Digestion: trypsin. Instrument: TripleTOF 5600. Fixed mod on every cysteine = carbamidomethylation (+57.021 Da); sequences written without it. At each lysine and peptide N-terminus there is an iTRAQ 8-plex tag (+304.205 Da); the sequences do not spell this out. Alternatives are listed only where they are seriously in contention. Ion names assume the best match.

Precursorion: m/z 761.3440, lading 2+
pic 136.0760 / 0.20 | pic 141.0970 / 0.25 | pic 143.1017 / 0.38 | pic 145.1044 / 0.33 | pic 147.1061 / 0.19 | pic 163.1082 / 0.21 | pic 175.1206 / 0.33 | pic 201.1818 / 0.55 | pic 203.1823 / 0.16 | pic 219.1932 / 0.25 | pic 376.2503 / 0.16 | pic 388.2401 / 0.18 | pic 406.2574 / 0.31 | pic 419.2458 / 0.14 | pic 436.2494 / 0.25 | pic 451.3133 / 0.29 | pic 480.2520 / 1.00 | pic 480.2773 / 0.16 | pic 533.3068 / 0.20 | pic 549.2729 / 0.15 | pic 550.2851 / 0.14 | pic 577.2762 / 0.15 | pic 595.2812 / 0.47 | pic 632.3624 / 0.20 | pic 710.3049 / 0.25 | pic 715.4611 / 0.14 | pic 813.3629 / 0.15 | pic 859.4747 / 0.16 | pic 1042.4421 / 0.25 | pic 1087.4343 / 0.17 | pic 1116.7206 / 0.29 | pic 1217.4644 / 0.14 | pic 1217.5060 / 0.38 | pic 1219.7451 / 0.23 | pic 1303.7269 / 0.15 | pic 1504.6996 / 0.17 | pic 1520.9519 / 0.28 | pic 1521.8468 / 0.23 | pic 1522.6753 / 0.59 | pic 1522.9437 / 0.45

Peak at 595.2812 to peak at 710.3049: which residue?
A residue mass of 115.0269, that of aspartate (D), matches the observed gap of 115.0237.

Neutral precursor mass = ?
In daltons, 1520.673, from (m/z − 1.00728) × 2.

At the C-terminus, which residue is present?
Arginine (R).

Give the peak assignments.
175.1206  y1 +R
480.2520  y4 +AAY
595.2812  y5 +N[Deamidated]
710.3049  y6 +D
436.2494  b1 +M
550.2851  b2 +N
1042.4421  b6
136.0760  immonium Y

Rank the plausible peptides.
1) MNFDDN[Deamidated]AAYR 0.99